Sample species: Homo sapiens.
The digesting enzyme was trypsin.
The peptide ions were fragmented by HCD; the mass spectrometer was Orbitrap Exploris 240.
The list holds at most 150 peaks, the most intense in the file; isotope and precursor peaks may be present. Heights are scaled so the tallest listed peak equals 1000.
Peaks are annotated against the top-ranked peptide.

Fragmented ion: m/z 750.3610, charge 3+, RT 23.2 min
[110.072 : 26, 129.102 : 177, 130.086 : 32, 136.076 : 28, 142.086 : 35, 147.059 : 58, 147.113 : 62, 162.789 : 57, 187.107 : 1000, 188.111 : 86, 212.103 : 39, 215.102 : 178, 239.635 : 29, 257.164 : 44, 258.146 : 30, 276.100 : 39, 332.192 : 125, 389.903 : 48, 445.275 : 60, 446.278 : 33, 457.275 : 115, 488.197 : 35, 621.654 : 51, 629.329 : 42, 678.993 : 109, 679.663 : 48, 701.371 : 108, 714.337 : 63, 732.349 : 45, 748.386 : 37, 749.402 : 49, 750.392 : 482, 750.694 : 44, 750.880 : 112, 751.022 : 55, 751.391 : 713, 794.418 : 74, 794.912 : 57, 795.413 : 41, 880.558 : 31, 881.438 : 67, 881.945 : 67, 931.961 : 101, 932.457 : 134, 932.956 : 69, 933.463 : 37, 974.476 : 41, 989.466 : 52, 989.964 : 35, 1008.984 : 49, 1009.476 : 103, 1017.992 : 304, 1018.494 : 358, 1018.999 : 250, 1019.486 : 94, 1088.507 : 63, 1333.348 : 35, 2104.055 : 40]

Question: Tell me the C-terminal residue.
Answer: Lysine [K].

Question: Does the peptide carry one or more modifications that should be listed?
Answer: Yes, this peptide carries propionamide on C6.

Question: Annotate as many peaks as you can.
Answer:
- y1-H2O, 129.10
- y1-NH3, 130.09
- y1, 147.11
- a2, 187.11
- a2 isotope, 188.11
- b2, 215.10
- y2-NH3, 258.15
- int(TC[+71.0371]), 276.10
- y3, 332.19
- y4, 445.28
- y4 isotope, 446.28
- b5, 488.20
- y19+++, 678.99
- y13++, 701.37
- y15++, 794.42
- y16++, 881.44
- y16++ isotope, 881.95
- y17++, 931.96
- y17++ isotope, 932.46
- y17++ 2nd isotope, 932.96
- y17++ 3rd isotope, 933.46
- y18++, 989.47
- y18++ isotope, 989.96
- y19-H2O++, 1008.98
- y19-NH3++, 1009.48
- y19++, 1017.99
- y19++ isotope, 1018.49
- y19++ 2nd isotope, 1019.00
- y10, 1088.51

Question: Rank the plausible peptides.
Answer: DVGDTC[+71.0371]SVGKKDEEQAALGQK
Estimated confidence: 0.90